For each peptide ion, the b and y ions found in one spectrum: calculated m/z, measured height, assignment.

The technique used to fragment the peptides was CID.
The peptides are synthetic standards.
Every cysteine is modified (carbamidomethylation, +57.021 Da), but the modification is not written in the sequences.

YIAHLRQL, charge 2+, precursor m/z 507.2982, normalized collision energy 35
(243.129, 3) = b4(2+)
(260.160, 2) = y2
(277.155, 26) = b2
(333.706, 36) = y5(2+)
(348.192, 7) = b3
(369.224, 100) = y6(2+)
(377.722, 3) = b6(2+)
(416.262, 22) = y3
(425.767, 20) = y7(2+)
(441.751, 87) = b7(2+)
(485.251, 22) = b4
(529.346, 44) = y4
(598.335, 11) = b5
(666.405, 39) = y5
(737.442, 93) = y6
(754.436, 9) = b6
(850.526, 2) = y7
(882.494, 1) = b7

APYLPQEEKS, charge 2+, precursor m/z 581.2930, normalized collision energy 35
(169.097, 1) = b2
(234.145, 5) = y2
(310.648, 2) = y5(2+)
(332.160, 23) = b3
(359.174, 7) = y6(2+)
(363.187, 8) = y3
(415.716, 2) = y7(2+)
(445.245, 41) = b4
(492.230, 9) = y4
(497.248, 18) = y8(2+)
(528.772, 9) = b9(2+)
(542.297, 4) = b5
(545.774, 52) = y9(2+)
(620.289, 4) = y5
(670.356, 6) = b6
(717.341, 100) = y6
(799.398, 9) = b7
(830.425, 27) = y7
(928.441, 19) = b8
(993.489, 22) = y8

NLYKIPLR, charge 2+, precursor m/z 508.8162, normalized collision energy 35
(175.119, 5) = y1
(228.134, 18) = b2
(313.721, 3) = y5(2+)
(385.256, 62) = y3
(391.198, 49) = b3
(395.253, 44) = y6(2+)
(451.795, 18) = y7(2+)
(498.340, 77) = y4
(519.293, 4) = b4
(626.435, 82) = y5
(632.377, 21) = b5
(789.498, 100) = y6
(842.513, 7) = b7

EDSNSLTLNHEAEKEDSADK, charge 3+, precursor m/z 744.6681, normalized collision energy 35
(396.690, 4) = y7(2+)
(420.209, 12) = y4
(496.730, 19) = y9(2+)
(533.184, 1) = b5
(535.236, 4) = y5
(561.251, 2) = y10(2+)
(629.781, 16) = y11(2+)
(646.268, 4) = b6
(664.278, 15) = y6
(686.802, 28) = y12(2+)
(720.815, 5) = b13(2+)
(784.863, 11) = b14(2+)
(792.373, 2) = y7
(793.868, 100) = y14(2+)
(850.410, 52) = y15(2+)
(860.400, 2) = b8
(893.926, 44) = y16(2+)
(906.898, 8) = b16(2+)
(921.416, 5) = y8
(950.948, 15) = y17(2+)
(985.932, 5) = b18(2+)
(992.453, 4) = y9
(994.464, 32) = y18(2+)
(1043.446, 16) = b19(2+)
(1051.977, 4) = y19(2+)
(1121.496, 2) = y10